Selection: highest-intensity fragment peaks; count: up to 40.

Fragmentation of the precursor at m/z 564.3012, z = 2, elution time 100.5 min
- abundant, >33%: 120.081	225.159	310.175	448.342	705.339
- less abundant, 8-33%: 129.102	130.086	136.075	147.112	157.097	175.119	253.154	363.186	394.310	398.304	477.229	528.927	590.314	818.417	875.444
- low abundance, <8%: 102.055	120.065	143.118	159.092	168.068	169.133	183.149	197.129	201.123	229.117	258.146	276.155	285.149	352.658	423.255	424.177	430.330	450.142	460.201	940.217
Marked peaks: 175.119 y1, 477.229 y4, 590.314 y5, 705.339 y6, 818.417 y7, 875.444 y8, 253.154 b2, 310.175 b3, 423.255 b4, 225.159 a2
Rank 1: (+42.01)-IPGIDLNSTR - 0.85 / none of these - 0.15
Molecular formula: C48H82N14O17 | Calculated monoisotopic mass: 1126.5982 Da | Mass error: -9.2 ppm | From protein: Probable E3 ubiquitin-protein ligase HERC3 (HERC3, Q15034) | Protein positions: 455-464 | Taxon: Homo sapiens | Neutral mass: 1126.588 Da

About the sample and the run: The biological material was derived from Homo sapiens. The sample: material: liver tissue; method: LC-MS/MS, Q Exactive HF. The protease here was trypsin. The method of fragmentation was HCD.